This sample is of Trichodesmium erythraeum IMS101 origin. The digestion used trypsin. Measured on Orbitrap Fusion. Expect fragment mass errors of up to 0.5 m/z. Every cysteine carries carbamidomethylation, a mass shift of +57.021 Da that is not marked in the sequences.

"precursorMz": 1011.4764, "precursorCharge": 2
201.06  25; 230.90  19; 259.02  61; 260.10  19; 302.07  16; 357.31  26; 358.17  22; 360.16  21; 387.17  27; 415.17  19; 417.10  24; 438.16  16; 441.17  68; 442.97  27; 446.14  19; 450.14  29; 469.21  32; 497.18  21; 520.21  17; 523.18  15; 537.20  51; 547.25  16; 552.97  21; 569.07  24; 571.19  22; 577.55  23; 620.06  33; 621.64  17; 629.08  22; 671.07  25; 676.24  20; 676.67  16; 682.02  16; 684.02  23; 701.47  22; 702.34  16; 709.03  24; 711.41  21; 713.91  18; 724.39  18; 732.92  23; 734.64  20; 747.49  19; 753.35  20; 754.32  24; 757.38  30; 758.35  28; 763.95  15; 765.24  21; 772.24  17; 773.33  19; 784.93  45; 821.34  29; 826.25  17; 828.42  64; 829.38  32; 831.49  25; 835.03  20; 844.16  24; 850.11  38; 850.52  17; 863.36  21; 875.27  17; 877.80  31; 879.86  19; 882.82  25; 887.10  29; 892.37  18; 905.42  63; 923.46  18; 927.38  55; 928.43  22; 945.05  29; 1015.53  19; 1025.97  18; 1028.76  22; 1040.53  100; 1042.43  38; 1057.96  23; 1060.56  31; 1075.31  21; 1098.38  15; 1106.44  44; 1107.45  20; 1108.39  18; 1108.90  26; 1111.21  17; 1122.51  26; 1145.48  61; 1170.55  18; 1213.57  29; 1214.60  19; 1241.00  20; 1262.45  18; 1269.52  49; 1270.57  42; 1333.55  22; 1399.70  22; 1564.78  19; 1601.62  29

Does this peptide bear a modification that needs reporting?
Yes; oxidation on M18.

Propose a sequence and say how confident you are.
EEVTTEGGLDVAGNLSQM(+15.99)R, probability 99%

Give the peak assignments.
b4-H2O at 441.17, b2 at 259.02, y4 at 537.20, y10 at 1106.44, y7 at 821.34, y3 at 450.14, y13 at 1333.55, y10 M+1 at 1107.45, y8 at 892.37, y4-NH3 at 520.21